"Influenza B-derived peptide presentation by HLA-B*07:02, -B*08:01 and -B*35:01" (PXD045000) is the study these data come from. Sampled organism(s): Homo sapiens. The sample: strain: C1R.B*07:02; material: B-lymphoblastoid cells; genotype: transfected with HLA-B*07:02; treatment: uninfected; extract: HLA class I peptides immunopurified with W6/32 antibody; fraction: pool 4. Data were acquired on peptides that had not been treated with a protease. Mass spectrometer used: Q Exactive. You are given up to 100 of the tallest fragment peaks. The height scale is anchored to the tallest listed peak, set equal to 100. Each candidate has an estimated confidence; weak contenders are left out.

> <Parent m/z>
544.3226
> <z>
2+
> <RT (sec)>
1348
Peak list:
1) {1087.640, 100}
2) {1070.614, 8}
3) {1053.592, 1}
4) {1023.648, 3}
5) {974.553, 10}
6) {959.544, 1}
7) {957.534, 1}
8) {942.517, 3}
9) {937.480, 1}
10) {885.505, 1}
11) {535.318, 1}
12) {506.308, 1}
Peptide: KPAREFRAL (confidence 0.90)
Molecular formula: C49H82N16O12; Precursor error: +0.8 ppm; Matched intensity: 82%; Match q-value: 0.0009; Order not fixed by the main ion series: P2-E5, F6-R7, A8-L9
Marked peaks: prec = 1087.640; y8-17 = 942.517; b7 = 885.505; prec-18^2 = 535.318; y8 = 959.544; y4 = 506.308